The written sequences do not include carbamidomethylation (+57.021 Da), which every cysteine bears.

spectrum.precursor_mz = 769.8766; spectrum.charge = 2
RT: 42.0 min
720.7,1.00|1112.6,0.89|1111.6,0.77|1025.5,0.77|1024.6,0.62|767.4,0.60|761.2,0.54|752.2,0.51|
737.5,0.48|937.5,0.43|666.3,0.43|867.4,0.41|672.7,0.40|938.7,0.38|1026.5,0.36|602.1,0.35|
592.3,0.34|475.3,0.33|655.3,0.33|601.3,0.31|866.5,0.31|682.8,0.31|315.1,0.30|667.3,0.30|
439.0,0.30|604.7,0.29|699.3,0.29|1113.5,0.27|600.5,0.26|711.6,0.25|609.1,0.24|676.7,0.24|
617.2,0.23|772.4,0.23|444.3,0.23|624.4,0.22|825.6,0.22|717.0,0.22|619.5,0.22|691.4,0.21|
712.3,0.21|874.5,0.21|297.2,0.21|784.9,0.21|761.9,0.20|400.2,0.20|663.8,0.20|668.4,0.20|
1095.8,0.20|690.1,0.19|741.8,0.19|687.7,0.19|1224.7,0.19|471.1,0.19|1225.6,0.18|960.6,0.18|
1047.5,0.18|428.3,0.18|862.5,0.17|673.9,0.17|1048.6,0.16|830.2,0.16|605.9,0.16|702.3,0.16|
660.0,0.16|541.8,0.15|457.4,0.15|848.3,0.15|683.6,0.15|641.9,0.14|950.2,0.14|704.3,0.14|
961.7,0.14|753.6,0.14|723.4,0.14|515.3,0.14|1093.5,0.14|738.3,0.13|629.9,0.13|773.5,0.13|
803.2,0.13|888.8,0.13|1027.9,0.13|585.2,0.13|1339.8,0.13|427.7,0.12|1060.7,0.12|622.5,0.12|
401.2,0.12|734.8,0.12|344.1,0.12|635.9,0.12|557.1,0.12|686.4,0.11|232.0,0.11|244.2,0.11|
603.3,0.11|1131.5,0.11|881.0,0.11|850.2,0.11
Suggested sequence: VTNLSSAVTSEQM[+15.9949]R
Reliability: 99%
Mods: oxidation on M13 | Chemical formula: C61H107N19O25S | Mass error: -1.3 ppm | From protein: Isoform 2 of Splicing regulatory glutamine/lysine-rich protein 1 (SREK1, Q8WXA9-2) | Taxon: Homo sapiens | Neutral mass: 1537.739 Da | Cleavage: one end was not made by the enzyme | Residues the ladder does not order: T2-N3, E11-R14
Ions assigned:
| m/z | ion |
|---|---|
| 297.2 | b3-18 |
| 315.1 | b3 |
| 428.3 | b4 |
| 515.3 | b5 |
| 666.3 | y5 |
| 720.7 | y13^2 |
| 761.2 | precursor-18^2 |
| 767.4 | y6 |
| 772.4 | b8 |
| 773.5 | b8 iso1 |
| 866.5 | y7 |
| 937.5 | y8 |
| 960.6 | b10 |
| 1024.6 | y9 |
| 1111.6 | y10 |
| 1224.7 | y11 |

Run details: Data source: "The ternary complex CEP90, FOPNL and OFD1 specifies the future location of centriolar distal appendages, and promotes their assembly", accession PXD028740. Sample from Homo sapiens. The sample: strain: HEK293 Flp-In T-REx; material: centrosome-nucleus complexes; extract: streptavidin pull-down (BioID). Proteins were proteolysed with trypsin. For these measurements the instrument was Orbitrap Fusion and fragmentation was done by CID. Fragment tolerance: 0.5 m/z.